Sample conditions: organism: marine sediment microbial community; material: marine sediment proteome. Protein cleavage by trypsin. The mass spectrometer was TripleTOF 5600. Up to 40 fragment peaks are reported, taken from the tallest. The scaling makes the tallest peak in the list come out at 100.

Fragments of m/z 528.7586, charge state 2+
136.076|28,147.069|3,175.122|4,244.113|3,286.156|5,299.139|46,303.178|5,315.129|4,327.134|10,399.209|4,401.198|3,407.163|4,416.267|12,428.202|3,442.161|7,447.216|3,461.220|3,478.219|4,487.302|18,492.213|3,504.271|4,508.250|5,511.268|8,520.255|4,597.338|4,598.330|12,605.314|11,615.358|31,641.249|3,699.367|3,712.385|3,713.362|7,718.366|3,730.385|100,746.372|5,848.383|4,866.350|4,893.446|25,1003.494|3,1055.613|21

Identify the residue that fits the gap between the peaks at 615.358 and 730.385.
Taking the difference yields 115.027, in agreement with aspartate (D), residue mass 115.027.

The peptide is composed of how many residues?
The peptide has 8 residues.

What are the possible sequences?
YYDQALQR (confidence 0.99)

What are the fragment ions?
175.122 is y1, 303.178 is y2, 416.267 is y3, 487.302 is y4, 615.358 is y5, 730.385 is y6, 893.446 is y7, 327.134 is b2, 442.161 is b3, 641.249 is b5, 286.156 is y2-17, 598.330 is y5-17, 712.385 is y6-18, 713.362 is y6-17, 299.139 is a2, 520.255 is prec-17^2, 315.129 is int(DQA), 136.076 is immonium Y

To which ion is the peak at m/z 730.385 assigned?
The signal at m/z 730.385 is annotated y6: the last 6 residues (DQALQR), charge 1+.

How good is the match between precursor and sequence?
The m/z should be 528.7591 in theory, so the error is -0.9 ppm.